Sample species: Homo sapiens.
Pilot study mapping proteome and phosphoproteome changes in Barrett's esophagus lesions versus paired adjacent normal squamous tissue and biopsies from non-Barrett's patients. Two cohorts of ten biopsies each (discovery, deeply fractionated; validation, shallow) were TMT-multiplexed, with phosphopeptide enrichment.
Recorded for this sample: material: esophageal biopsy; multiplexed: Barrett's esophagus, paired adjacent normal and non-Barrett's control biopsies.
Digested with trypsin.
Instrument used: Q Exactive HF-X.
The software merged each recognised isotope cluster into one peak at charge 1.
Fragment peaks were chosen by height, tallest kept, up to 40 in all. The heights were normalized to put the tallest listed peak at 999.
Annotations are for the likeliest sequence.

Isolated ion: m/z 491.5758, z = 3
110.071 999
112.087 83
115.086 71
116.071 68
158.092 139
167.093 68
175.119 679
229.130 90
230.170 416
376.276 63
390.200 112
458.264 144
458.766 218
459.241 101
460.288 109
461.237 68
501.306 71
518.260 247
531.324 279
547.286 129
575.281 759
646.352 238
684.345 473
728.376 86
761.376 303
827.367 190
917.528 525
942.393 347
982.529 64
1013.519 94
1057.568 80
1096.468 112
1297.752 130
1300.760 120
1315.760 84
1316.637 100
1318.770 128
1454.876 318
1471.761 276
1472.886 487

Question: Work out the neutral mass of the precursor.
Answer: From (m/z − 1.00728) × 3 we get 1471.706 Da.

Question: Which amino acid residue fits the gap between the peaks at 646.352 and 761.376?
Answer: Measured gap 115.024 versus residue mass 115.027: a match to aspartate (D).

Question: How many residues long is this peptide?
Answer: Residue count: 12.

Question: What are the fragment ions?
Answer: 175.12 [y1], 460.29 [y4], 531.32 [y5], 646.35 [y6], 761.38 [y7], 390.20 [b1], 461.24 [b2], 518.26 [b3], 575.28 [b4], 827.37 [b6], 942.39 [b7], 158.09 [y1-NH3], 229.13 [y2-NH3], 1096.47 [b9-H2O], 547.29 [a4], 110.07 [immonium H], 112.09 [immonium R-NH3], 230.17 [cleaved tag]

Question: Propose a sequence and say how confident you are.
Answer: [+229.1629]-C[+57.0215]AGGHDDATLAR
Posterior probability: 0.99

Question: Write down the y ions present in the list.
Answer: y1, y4, y5, y6 and y7.